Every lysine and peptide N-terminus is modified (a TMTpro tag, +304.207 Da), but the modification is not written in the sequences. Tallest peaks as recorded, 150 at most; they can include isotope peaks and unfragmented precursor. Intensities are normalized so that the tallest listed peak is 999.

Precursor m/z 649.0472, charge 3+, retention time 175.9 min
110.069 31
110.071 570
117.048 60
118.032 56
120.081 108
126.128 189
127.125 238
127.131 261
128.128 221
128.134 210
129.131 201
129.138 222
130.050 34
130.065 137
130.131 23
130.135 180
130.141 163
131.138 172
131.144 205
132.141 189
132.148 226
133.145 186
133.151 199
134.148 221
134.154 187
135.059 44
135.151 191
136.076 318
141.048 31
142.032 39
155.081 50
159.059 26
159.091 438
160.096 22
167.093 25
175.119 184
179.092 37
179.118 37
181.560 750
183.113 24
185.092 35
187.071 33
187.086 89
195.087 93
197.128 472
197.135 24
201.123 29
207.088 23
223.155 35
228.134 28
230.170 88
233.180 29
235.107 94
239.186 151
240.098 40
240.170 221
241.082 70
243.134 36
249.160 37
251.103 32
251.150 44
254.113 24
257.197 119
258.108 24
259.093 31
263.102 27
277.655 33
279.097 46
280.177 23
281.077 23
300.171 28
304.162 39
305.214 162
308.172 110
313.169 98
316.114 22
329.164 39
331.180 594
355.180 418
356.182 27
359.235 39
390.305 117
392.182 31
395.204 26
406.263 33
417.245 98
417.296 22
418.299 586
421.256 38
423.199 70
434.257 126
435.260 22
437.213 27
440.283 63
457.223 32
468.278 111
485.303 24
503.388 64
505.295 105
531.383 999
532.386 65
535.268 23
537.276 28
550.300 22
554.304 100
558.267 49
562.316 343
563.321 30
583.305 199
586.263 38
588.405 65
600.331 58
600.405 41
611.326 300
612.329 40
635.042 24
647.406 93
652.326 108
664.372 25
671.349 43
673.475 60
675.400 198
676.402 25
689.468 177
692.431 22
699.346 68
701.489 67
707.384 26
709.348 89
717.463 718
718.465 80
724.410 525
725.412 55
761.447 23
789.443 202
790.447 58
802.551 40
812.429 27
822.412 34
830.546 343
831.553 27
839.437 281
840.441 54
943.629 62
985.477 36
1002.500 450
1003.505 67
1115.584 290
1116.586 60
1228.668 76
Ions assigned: 110.071: imm H | 126.128: reporter | 127.125: reporter | 127.131: reporter | 128.128: reporter | 128.134: reporter | 129.131: reporter | 129.138: reporter | 130.131: reporter | 130.135: reporter | 130.141: reporter | 131.138: reporter | 131.144: reporter | 132.141: reporter | 132.148: reporter | 133.145: reporter | 133.151: reporter | 134.148: reporter | 134.154: reporter | 135.151: reporter | 136.076: imm Y | 159.091: imm W | 160.096: imm W isotope | 167.093: GH-CO internal | 175.119: y1 | 195.087: GH internal | 223.155: HL-CO internal | 243.134: LE internal | 251.103: YD-CO internal | 251.150: HL internal | 277.655: y4++ | 279.097: YD internal | 300.171: LW internal | 304.162: y2 | 305.214: intact tag | 308.172: LGH internal | 390.305: a1 | 392.182: LYD internal | 417.245: y3 | 418.299: b1 | 421.256: LGHL internal | 423.199: DLGH internal | 437.213: GHLE internal | 503.388: a2 | 531.383: b2 | 532.386: b2 isotope | 537.276: y4-NH3 | 554.304: y4 | 611.326: y5 | 612.329: y5 isotope | 689.468: a3 | 707.384: y6-NH3 | 717.463: b3 | 718.465: b3 isotope | 724.410: y6 | 725.412: y6 isotope | 802.551: a4 | 822.412: y7-NH3 | 830.546: b4 | 831.553: b4 isotope | 839.437: y7 | 840.441: y7 isotope | 943.629: b5 | 985.477: y8-NH3 | 1002.500: y8 | 1003.505: y8 isotope | 1115.584: y9 | 1116.586: y9 isotope | 1228.668: y10
Putative peptide: LLWLLYDLGHLER, probability 99%
Calculated monoisotopic mass: 1944.1158 Da
Mass error: +2.1 ppm
Bonds covered: 12 of 12
Source protein: Menin (MEN1, O00255)
Species: Homo sapiens
Measured neutral mass: 1944.120 Da

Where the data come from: The origin of the sample is Homo sapiens. The sample: strain: HEK293T; material: cell lysate; extract: DBIA-labelled cysteine peptides, streptavidin enrichment. The sample was digested using trypsin. The spectra come from Orbitrap Eclipse, and fragmentation was by HCD.